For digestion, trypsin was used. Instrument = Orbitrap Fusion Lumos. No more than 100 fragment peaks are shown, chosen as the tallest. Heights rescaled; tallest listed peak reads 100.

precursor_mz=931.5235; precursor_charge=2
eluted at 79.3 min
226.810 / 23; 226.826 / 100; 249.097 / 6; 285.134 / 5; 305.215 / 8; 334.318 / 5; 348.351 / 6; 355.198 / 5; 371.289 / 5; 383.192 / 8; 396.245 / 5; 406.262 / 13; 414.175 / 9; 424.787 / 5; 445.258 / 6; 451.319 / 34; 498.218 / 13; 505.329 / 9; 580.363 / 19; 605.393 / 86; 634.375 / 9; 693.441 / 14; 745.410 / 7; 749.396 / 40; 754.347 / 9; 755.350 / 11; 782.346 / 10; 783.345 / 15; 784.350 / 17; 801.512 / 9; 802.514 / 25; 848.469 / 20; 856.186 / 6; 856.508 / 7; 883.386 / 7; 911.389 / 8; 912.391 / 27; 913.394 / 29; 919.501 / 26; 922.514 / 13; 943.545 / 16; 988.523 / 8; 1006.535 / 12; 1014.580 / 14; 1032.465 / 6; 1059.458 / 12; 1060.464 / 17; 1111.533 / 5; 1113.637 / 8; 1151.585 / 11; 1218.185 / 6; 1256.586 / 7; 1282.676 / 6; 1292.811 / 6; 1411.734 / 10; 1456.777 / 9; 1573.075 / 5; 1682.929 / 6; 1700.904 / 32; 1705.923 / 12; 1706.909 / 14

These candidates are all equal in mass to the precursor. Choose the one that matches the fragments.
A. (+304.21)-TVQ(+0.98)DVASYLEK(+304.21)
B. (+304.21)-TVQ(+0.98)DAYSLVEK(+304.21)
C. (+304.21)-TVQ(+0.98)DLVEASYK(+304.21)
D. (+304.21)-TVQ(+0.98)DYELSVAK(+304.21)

A
b and y ions with a match: 17 for A, 10 for B, 8 for C and 8 for D.

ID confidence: confident, 99%
Peak labels:
y1 +K(+304.21): 451.32
y2 +E: 580.36
y3 +L: 693.44
y4 +Y: 856.51
y5 +S: 943.55
y6 +A: 1014.58
y7 +V: 1113.64
y10 +VQ(+0.98)D: 1456.78
b1 +(+304.21)-T: 406.26
b2 +V: 505.33
b3 +Q(+0.98): 634.38
b4 +D: 749.40
b5 +V: 848.47
b6 +A: 919.50
b7 +S: 1006.54
b9 +YL: 1282.68
b10 +E: 1411.73
b7-H2O: 988.52
b8-H2O: 1151.59
p-H2O++: 922.51
tag ion: 305.22